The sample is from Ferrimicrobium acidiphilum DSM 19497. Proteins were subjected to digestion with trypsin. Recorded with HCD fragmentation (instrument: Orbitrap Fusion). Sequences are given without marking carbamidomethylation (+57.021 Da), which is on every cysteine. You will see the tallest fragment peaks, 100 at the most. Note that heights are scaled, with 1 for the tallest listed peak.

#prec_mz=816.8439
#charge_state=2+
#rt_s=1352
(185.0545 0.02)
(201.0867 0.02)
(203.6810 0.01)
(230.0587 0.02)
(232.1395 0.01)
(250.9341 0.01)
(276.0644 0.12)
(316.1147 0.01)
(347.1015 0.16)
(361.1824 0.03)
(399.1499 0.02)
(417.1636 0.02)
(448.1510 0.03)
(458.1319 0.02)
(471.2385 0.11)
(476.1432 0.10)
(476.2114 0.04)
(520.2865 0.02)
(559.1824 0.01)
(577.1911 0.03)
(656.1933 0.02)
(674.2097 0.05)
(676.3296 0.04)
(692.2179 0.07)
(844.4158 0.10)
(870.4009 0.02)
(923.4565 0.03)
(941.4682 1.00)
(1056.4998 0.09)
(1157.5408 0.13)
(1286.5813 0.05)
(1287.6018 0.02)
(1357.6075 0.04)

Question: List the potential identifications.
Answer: CDAETN(deam)PPASIDEGR
Confidence in the match: very high

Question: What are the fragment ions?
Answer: 201.0867 is internal-AE; 232.1395 is y2; 276.0644 is b2; 316.1147 is internal-DAE; 347.1015 is b3; 361.1824 is y3; 417.1636 is internal-DAET; 448.1510 is a4; 458.1319 is b4-18; 471.2385 is y9^2; 476.1432 is b4; 476.2114 is y4; 559.1824 is b5-18; 577.1911 is b5; 674.2097 is b6-18; 676.3296 is y6; 692.2179 is b6; 844.4158 is y8; 923.4565 is y9-18; 941.4682 is y9; 1056.4998 is y10; 1157.5408 is y11; 1286.5813 is y12